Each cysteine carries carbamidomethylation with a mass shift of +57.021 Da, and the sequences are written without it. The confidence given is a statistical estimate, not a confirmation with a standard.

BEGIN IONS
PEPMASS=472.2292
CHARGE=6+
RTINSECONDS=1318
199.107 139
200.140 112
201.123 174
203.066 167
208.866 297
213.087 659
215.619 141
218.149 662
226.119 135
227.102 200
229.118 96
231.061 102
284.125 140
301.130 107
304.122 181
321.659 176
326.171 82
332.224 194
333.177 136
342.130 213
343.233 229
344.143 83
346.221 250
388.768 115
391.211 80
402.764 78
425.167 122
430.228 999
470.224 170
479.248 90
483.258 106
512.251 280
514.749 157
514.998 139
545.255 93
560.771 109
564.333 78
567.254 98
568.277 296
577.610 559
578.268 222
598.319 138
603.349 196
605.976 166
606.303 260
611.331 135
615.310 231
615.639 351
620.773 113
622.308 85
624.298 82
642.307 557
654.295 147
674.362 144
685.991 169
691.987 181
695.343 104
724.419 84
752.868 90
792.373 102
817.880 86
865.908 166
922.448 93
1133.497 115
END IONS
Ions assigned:
  218.149 y2
  333.177 y3
  430.228 y4
  215.619 y4++
  545.255 y5
  642.307 y6
  321.659 y6++
  229.118 b2
  344.143 b3
  691.987 b17+++
  200.140 y2-H2O
  624.298 y6-H2O
  201.123 a2
  284.125 internal PDA
  326.171 internal IPD
  342.130 internal DPE
  425.167 internal PDPD
  470.224 internal PEDK
  598.319 internal PEDKK
Peptide: IDDPEDKKPEDWDKPQHIPDPDAK
Posterior probability: 90%
Calculated monoisotopic mass: 2827.3301 Da | Cleavages seen: 8 of 23 | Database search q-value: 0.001 | Observed mass: 2827.332 Da | Order not shown by the fragments: I1-D2, P4-H17, A23-K24

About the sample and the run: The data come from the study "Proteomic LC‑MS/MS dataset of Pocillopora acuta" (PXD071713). Sample origin: Pocillopora acuta. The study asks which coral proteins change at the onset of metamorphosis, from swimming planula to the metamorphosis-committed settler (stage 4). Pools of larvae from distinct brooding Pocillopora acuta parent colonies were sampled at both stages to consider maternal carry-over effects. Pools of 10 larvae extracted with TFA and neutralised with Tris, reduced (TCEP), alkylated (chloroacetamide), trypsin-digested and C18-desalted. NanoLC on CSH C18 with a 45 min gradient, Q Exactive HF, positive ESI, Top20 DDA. Sample details: material: whole larvae (pool of 10); time: stage 4 settler. Digestion protease: trypsin. The measurements used Q Exactive HF as the mass spectrometer and HCD for fragmentation.